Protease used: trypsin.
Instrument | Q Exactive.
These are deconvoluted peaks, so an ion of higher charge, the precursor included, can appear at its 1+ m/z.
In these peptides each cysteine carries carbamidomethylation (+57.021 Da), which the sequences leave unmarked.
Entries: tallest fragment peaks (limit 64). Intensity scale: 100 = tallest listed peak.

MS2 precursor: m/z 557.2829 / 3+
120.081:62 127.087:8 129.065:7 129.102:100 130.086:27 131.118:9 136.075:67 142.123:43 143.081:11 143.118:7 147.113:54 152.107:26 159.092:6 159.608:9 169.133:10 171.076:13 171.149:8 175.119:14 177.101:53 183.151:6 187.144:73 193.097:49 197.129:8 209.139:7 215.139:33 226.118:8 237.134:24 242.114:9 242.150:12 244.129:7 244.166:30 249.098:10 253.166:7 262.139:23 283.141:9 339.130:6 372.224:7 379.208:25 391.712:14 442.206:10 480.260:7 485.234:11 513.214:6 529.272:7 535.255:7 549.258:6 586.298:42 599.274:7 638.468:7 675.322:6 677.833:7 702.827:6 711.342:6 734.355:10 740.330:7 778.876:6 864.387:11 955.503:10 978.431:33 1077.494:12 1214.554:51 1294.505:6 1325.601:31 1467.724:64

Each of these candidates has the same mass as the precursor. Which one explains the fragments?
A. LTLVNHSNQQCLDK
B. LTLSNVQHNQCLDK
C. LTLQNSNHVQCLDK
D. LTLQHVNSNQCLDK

Choice D (LTLQHVNSNQCLDK). For the b and y ions, the match counts are 5 for A, 5 for B, 6 for C and 9 for D.

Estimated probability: 0.99
Interpreted peaks:
ion	m/z
y1-H2O	129.102
y1-NH3	130.086
y1	147.113
a2	187.144
b2-H2O	197.129
b2	215.139
y2-H2O	244.129
y2	262.139
int LQH	379.208
y4	535.255
y10-NH3++	599.274
y13++	778.876
y7	864.387
y8	978.431
y9	1077.494
y10	1214.554